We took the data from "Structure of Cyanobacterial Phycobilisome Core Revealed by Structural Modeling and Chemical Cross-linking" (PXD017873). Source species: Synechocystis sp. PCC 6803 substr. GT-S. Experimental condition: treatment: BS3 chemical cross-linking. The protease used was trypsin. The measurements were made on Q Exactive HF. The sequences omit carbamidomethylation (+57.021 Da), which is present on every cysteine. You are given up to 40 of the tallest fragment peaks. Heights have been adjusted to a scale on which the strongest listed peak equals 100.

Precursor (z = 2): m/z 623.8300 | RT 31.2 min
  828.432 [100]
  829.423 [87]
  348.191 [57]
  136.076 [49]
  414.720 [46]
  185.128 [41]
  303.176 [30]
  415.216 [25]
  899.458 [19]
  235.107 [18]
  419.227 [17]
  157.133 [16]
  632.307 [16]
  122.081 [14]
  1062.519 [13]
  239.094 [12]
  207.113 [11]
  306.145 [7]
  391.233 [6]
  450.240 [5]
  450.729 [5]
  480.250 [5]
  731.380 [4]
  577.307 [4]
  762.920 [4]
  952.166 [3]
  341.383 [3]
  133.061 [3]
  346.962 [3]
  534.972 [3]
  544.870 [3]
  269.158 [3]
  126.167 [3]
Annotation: y2 = 303.176, y5 = 632.307, y6 = 731.380, y7 = 828.432, y7++ = 414.720, y8 = 899.458, y8++ = 450.240, y9 = 1062.519, b2 = 185.128, b3 = 348.191, b4 = 419.227, a2 = 157.133, a4 = 391.233, int(AY-CO) = 207.113, int(AY) = 235.107, int(AYA) = 306.145, imm. Y = 136.076
ID: IAYAPVSQNQR
Reliability: confident
Also possible: none found
Chemical formula: C54H87N17O17 | Monoisotopic mass: 1245.6466 Da | Precursor mass error: -0.9 ppm | Explained intensity: 72% | Backbone bonds with an ion: 6 of 10 | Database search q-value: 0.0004 | From protein: Photosystem I-associated linker protein CpcL (cpcL, P74625) | Position in protein: 6-16 | Organism: Synechocystis sp. | Neutral mass: 1245.645 Da | Order taken from the database: I1-A2, S7-N9, Q10-R11